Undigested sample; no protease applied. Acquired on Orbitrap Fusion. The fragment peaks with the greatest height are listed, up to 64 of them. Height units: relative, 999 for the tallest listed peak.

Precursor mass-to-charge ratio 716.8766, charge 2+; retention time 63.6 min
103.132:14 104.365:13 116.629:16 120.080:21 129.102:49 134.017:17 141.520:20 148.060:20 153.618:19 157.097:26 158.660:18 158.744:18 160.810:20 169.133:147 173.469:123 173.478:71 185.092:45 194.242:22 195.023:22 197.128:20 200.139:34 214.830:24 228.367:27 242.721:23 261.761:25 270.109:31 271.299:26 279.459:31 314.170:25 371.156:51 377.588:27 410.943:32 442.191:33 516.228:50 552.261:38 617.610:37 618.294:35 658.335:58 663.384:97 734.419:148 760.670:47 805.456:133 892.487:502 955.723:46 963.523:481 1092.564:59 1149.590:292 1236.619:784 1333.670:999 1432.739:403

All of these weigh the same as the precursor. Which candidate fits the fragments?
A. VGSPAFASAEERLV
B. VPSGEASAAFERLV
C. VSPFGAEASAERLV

VPSGEASAAFERLV, listed as B. b and y ions matched: 4 for A, 11 for B and 3 for C.

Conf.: 99%
Identified fragments: 120.080 (imm F), 157.097 (internal-PS-CO), 169.133 (a2), 185.092 (internal-PS), 197.128 (b2), 371.156 (internal-PSGE), 442.191 (internal-PSGEA), 658.335 (b13(2+)), 663.384 (y5), 734.419 (y6), 805.456 (y7), 892.487 (y8), 963.523 (y9), 1092.564 (y10), 1149.590 (y11), 1236.619 (y12), 1333.670 (y13), 1432.739 (prec)